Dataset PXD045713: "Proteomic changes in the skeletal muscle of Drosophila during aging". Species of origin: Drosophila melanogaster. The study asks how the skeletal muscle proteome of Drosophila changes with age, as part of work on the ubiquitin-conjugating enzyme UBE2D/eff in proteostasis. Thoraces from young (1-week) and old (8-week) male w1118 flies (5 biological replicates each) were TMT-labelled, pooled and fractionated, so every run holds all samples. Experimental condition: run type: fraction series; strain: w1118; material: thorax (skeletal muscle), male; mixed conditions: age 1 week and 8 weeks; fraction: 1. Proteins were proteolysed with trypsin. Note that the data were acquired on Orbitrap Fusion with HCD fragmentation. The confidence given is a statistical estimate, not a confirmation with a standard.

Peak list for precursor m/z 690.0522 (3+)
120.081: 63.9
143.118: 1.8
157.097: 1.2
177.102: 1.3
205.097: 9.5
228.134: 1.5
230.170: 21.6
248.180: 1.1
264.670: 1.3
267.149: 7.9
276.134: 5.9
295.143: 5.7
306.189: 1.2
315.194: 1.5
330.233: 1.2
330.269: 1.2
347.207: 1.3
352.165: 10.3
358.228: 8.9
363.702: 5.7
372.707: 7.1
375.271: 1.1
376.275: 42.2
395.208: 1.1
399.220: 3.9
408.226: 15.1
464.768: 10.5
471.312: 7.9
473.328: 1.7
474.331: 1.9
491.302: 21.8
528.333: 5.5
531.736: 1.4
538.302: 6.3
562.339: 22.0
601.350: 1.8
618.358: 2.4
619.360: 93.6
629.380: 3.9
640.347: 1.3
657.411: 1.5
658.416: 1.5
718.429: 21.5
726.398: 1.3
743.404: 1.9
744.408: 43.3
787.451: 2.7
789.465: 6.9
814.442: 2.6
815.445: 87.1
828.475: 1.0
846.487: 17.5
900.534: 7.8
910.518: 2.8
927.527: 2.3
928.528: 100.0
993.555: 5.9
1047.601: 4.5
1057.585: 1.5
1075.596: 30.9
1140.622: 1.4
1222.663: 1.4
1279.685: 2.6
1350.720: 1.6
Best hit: [TMT6plex]-QLGTDALFFGAVGADK[TMT6plex] - 99%
Modifications: a TMT 6/10/11-plex tag on the N-terminus and a TMT 6/10/11-plex tag on K16 | Formula: C89[13C]8H152N20[15N]2O27 | Error: -2.8 ppm | Bond coverage: 15 of 15 | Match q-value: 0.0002 | Protein match: Adenosine kinase (Adk3, Q7JWW6) | Position in protein: 99-114 | Neutral mass: 2067.135 Da | Residues the ladder does not order: none
Matched peaks:
- 120.081: immonium F
- 157.097: internal VG
- 177.102: internal FG-28
- 205.097: internal FG
- 228.134: internal GAV
- 230.170: cleaved tag
- 267.149: internal FF-28
- 276.134: internal FGA
- 295.143: internal FF
- 330.233: a1
- 352.165: internal FFG
- 358.228: b1
- 376.275: y1
- 408.226: internal LFF
- 471.312: b2
- 491.302: y2
- 528.333: b3
- 562.339: y3
- 601.350: y4-18
- 618.358: y10-18^2+
- 619.360: y4
- 629.380: b4
- 718.429: y5
- 726.398: b5-18
- 744.408: b5
- 787.451: a6
- 789.465: y6
- 815.445: b6
- 828.475: y7-18
- 846.487: y7
- 900.534: a7
- 910.518: b7-18
- 928.528: b7
- 993.555: y8
- 1047.601: a8
- 1057.585: b8-18
- 1075.596: b8
- 1140.622: y9
- 1222.663: b9
- 1279.685: b10
- 1350.720: b11